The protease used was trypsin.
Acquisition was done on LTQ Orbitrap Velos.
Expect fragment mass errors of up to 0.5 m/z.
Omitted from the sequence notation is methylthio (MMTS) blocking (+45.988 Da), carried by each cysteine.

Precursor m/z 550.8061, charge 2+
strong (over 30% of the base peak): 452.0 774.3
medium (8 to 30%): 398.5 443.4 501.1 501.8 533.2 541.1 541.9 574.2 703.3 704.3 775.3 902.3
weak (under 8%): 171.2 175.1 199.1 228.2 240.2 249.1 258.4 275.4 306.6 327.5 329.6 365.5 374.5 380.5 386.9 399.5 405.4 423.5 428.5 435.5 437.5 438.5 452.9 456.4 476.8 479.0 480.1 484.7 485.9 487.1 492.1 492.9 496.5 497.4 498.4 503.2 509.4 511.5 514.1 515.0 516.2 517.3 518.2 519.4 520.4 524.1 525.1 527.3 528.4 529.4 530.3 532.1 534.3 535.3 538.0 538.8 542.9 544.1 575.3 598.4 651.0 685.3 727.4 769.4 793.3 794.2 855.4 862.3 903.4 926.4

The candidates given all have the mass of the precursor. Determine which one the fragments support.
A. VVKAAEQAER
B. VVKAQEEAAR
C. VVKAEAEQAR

VVKAEAEQAR, candidate C. Tally of matched b and y ions: 13 for A, 13 for B and 18 for C.

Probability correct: 99%
What each peak is: 452.0 = y8(2+), 774.3 = y7, 703.3 = y6, 501.1 = y9(2+), 541.9 = precursor-H2O(2+), 775.3 = y7 M+1, 574.2 = y5, 902.3 = y8, 398.5 = b4, 704.3 = y6 M+1, 527.3 = b5, 503.2 = y4, 903.4 = y8 M+1, 575.3 = y5 M+1, 399.5 = b4 M+1, 727.4 = b7, 598.4 = b6, 528.4 = b5 M+1